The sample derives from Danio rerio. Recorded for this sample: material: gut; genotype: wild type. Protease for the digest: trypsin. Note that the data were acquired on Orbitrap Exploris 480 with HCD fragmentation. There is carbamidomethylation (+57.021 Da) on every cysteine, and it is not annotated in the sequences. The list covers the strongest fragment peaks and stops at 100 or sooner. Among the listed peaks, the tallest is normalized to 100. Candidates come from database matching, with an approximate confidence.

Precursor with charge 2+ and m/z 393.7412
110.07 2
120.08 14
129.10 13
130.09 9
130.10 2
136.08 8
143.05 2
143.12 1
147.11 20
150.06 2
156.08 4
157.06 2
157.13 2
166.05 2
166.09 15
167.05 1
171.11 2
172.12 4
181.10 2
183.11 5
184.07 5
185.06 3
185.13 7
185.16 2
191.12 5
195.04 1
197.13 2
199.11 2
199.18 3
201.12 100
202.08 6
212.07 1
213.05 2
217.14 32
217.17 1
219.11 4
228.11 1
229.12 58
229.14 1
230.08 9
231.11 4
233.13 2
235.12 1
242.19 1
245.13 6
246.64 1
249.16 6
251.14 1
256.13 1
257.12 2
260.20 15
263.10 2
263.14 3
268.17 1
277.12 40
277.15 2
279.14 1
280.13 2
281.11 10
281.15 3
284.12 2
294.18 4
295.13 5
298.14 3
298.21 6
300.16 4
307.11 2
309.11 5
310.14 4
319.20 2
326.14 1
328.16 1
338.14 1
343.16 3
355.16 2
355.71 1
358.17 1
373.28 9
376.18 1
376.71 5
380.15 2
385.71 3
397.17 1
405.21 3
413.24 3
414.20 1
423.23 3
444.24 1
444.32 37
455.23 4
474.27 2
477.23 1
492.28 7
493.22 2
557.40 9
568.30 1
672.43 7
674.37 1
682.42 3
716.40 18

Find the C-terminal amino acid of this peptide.
Lysine, K.

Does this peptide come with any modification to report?
Nope.

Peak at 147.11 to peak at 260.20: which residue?
Observed 113.09, residue mass 113.08, matched to leucine or isoleucine (L/I).

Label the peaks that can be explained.
147.11 -> y1 | 260.20 -> y2 | 373.28 -> y3 | 444.32 -> y4 | 557.40 -> y5 | 672.43 -> y6 | 230.08 -> b2 | 343.16 -> b3 | 414.20 -> b4 | 129.10 -> y1-H2O | 130.09 -> y1-NH3 | 242.19 -> y2-H2O | 212.07 -> b2-H2O | 213.05 -> b2-NH3 | 326.14 -> b3-NH3 | 397.17 -> b4-NH3 | 202.08 -> a2 | 298.21 -> internal-IAL | 300.16 -> internal-DIA | 413.24 -> internal-DIAL

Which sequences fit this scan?
NDIALIK, 0.99

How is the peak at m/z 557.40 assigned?
The ion y5 gives the peak at m/z 557.40; it corresponds to the last 5 residues (IALIK), charge 1+.